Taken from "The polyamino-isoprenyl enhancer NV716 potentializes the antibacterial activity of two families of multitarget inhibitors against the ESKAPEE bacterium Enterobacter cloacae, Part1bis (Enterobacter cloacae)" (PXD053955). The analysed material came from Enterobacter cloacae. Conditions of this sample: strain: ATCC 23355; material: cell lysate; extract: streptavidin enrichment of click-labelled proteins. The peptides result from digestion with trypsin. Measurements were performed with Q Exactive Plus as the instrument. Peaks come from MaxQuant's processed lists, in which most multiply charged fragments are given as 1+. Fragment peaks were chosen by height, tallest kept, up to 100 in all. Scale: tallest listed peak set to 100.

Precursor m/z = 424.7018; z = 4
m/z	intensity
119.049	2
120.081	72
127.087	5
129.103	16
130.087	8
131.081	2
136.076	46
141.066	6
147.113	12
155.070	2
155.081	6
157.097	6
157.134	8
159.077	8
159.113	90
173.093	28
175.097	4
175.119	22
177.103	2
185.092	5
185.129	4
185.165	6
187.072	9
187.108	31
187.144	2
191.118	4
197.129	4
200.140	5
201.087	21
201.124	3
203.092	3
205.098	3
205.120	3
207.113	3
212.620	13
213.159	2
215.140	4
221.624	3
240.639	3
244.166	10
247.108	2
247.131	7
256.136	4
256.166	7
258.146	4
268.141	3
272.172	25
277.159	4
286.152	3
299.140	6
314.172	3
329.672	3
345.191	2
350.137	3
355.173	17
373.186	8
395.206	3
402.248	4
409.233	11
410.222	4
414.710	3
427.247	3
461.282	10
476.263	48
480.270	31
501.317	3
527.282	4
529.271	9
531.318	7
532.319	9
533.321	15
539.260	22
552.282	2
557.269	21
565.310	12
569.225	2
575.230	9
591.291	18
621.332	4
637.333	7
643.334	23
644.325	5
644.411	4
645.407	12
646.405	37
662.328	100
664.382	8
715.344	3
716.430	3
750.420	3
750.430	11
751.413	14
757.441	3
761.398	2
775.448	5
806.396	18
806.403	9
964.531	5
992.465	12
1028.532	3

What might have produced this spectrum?
ERSPSFGEYYAHPR - very strong, 99%

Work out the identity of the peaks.
120.081 → imm. F
136.076 → imm. Y
175.119 → y1
205.120 → y3²⁺
240.639 → y4²⁺
268.141 → b2-H2O
272.172 → y2
286.152 → b2
345.191 → a3
350.137 → int. GEY
355.173 → b3-H2O
373.186 → b3
409.233 → y3
480.270 → y4
529.271 → a5
539.260 → b5-H2O
557.269 → b5
643.334 → y5
806.396 → y6
992.465 → y8

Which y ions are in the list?
y1, y2, y3, y4, y5, y6 and y8.

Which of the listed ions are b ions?
b2, b3 and b5.

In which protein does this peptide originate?
Catalase (DA103_10010, A0A2T4Y1M2), residues 492 to 505 (not unique: other genes encoding it, 5).

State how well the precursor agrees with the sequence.
A theoretical m/z of 424.7023 puts the error at -1.2 ppm.